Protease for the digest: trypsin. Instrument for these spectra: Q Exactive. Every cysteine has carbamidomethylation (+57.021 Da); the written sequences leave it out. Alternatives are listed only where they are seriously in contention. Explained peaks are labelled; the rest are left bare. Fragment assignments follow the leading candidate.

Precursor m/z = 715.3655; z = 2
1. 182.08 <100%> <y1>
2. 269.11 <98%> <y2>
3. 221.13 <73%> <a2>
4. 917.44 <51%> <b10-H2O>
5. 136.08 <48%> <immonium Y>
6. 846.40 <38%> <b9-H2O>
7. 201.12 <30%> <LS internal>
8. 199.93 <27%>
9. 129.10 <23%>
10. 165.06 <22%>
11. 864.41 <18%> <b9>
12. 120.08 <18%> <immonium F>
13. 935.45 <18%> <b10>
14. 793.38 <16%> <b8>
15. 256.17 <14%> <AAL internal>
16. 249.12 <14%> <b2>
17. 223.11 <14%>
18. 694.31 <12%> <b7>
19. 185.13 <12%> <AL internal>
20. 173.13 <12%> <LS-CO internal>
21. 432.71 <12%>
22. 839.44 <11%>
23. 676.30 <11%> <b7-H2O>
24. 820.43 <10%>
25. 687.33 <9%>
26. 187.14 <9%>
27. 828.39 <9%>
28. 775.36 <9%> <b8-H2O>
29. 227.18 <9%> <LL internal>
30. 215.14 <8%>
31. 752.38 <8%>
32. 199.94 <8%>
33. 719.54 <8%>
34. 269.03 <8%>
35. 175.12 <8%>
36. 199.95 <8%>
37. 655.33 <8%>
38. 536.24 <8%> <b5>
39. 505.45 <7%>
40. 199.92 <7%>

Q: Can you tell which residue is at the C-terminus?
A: Y, tyrosine.

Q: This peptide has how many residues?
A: The peptide has 14 residues.

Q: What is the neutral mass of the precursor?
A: Result 1428.716 Da; calc: (m/z − 1.00728) × 2.

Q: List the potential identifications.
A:
- TFTGESAVAALLSY | 99%

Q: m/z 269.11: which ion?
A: m/z 269.11 represents y2, namely the last 2 residues (SY), charge 1+.